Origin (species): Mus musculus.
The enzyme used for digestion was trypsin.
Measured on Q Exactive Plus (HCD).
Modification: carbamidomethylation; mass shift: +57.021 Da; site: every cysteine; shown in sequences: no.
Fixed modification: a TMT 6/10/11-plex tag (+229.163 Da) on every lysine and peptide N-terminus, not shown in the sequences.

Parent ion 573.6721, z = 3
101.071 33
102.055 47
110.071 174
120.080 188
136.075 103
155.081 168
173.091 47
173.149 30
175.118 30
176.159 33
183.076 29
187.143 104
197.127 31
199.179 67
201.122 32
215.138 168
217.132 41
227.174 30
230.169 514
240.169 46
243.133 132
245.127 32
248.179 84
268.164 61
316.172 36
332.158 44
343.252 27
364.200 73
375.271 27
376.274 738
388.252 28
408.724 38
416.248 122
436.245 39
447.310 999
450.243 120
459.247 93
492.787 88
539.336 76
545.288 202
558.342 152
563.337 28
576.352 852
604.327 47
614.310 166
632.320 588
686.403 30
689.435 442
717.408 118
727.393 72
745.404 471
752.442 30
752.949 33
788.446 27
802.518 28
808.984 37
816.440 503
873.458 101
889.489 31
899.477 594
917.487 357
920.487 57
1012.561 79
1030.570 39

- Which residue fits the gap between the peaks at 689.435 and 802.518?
  For a gap of 113.083, the match is leucine or isoleucine (L/I), with residue mass 113.084.

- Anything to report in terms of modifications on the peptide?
  Modifications to report: none.

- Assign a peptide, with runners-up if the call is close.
  WESIATILEAK
How sure: confident

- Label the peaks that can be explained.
  376.274 y1, 447.310 y2, 576.352 y3, 689.435 y4, 802.518 y5, 416.248 b1, 545.288 b2, 632.320 b3, 745.404 b4, 816.440 b5, 917.487 b6, 1030.570 b7, 558.342 y3-H2O, 614.310 b3-H2O, 727.393 b4-H2O, 899.477 b6-H2O, 1012.561 b7-H2O, 388.252 a1, 604.327 a3, 717.408 a4, 788.446 a5, 889.489 a6, 155.081 AT-H2O internal, 173.091 AT internal, 187.143 TI-CO internal, 197.127 TI-H2O internal, 199.179 IL-CO internal, 201.122 SI internal, 215.138 TI internal, 227.174 IL internal, 243.133 LE internal, 102.055 immonium E, 230.169 intact tag

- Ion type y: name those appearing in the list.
  y1, y2, y3, y4 and y5.

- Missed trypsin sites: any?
  None present.

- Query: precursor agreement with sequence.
  Theoretical m/z = 573.6746, thus error = -4.4 ppm.

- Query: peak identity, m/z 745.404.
  The peak at m/z 745.404 is b4: the first 4 residues (WESI), charge 1+.